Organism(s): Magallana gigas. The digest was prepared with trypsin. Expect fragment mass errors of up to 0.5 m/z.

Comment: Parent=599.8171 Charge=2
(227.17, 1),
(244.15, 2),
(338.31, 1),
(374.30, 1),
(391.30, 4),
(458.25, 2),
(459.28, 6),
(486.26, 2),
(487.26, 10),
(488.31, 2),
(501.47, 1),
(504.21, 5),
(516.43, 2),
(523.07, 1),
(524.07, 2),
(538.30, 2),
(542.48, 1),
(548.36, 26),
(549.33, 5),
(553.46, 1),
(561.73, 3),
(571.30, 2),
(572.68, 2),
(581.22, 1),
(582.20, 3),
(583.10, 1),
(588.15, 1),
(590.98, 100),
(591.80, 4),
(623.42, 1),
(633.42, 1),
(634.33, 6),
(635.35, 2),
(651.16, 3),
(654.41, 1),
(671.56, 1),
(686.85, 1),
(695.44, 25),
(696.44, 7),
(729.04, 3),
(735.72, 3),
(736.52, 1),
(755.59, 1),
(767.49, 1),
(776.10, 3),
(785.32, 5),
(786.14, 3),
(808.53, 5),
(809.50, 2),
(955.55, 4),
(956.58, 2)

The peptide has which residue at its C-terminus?
It is arginine (R).

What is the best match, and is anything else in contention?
{"QDFIFPIYR": "99%"}

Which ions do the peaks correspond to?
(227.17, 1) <?>,
(244.15, 2) <?>,
(338.31, 1) <?>,
(374.30, 1) <?>,
(391.30, 4) <b3+>,
(458.25, 2) <?>,
(459.28, 6) <?>,
(486.26, 2) <?>,
(487.26, 10) <b4-NH3+>,
(488.31, 2) <b4-NH3+ isotope>,
(501.47, 1) <?>,
(504.21, 5) <b4+>,
(516.43, 2) <?>,
(523.07, 1) <?>,
(524.07, 2) <?>,
(538.30, 2) <?>,
(542.48, 1) <?>,
(548.36, 26) <y4+>,
(549.33, 5) <y4+ isotope>,
(553.46, 1) <?>,
(561.73, 3) <?>,
(571.30, 2) <?>,
(572.68, 2) <?>,
(581.22, 1) <?>,
(582.20, 3) <?>,
(583.10, 1) <?>,
(588.15, 1) <?>,
(590.98, 100) <precursor-H2O++>,
(591.80, 4) <?>,
(623.42, 1) <?>,
(633.42, 1) <?>,
(634.33, 6) <b5-NH3+>,
(635.35, 2) <b5-NH3+ isotope>,
(651.16, 3) <?>,
(654.41, 1) <?>,
(671.56, 1) <?>,
(686.85, 1) <?>,
(695.44, 25) <y5+>,
(696.44, 7) <y5+ isotope>,
(729.04, 3) <?>,
(735.72, 3) <?>,
(736.52, 1) <?>,
(755.59, 1) <?>,
(767.49, 1) <?>,
(776.10, 3) <?>,
(785.32, 5) <?>,
(786.14, 3) <?>,
(808.53, 5) <y6+>,
(809.50, 2) <y6+ isotope>,
(955.55, 4) <y7+>,
(956.58, 2) <y7+ isotope>